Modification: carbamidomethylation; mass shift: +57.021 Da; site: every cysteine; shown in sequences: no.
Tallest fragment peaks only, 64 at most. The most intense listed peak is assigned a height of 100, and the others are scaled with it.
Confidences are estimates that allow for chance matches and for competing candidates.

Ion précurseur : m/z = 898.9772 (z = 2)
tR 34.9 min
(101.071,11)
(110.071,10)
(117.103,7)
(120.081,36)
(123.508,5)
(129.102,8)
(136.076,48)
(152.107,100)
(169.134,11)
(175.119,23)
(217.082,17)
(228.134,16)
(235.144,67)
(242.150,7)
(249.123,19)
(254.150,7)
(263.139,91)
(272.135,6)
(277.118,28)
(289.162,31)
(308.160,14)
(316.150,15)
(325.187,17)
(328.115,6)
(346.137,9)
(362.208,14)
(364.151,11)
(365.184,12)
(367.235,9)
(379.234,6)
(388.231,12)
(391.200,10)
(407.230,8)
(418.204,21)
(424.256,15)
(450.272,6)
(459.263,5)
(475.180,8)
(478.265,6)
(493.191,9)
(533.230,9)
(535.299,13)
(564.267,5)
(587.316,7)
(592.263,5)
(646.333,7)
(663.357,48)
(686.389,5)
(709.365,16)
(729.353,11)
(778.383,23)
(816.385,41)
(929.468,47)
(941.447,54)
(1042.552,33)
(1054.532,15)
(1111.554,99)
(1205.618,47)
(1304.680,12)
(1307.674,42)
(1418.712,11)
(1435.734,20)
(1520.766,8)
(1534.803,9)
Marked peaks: y1 +R 175.119, y2 +N 289.162, y3 +V 388.231, y4 +F 535.299, y5 +Q 663.357, y6 +D 778.383, y7 +Y 941.447, y8 +I 1054.532, y9 +G 1111.554, y10 +K(cr) 1307.674, y11 +Q 1435.734, y12 +V 1534.803, b2 +VY 263.139, b3 +V 362.208, b5 +QK(cr) 686.389, y2-NH3 272.135, y5-NH3 646.333, y11-NH3 1418.712, y11-H2O 2+ 709.365, a2 235.144, int VQ 228.134, int K(cr)G 254.150, int QK(cr) 325.187, int K(cr)GI 367.235, int YVQ 391.200, int VQK(cr) 424.256, int YVQK(cr) 587.316, imm. Q 101.071, imm. F 120.081, imm. Y 136.076
Candidates: {"VYVQK(cr)GIYDQFVNR": "90%"}
Calculated mass: 1795.9257 Da
Mass error: +7.9 ppm
Share of listed intensity explained: 58%
Taxon: Escherichia coli
Precursor neutral mass: 1795.940 Da
Order not shown by the fragments: V1-Y2

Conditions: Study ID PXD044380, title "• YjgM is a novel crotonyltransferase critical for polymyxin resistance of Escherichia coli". The sample was obtained from Escherichia coli. Experimental condition: material: whole-cell protein; genotype: wild type; extract: crotonyl-lysine peptide enrichment. The digest was prepared with trypsin. Instrument: Q Exactive, HCD.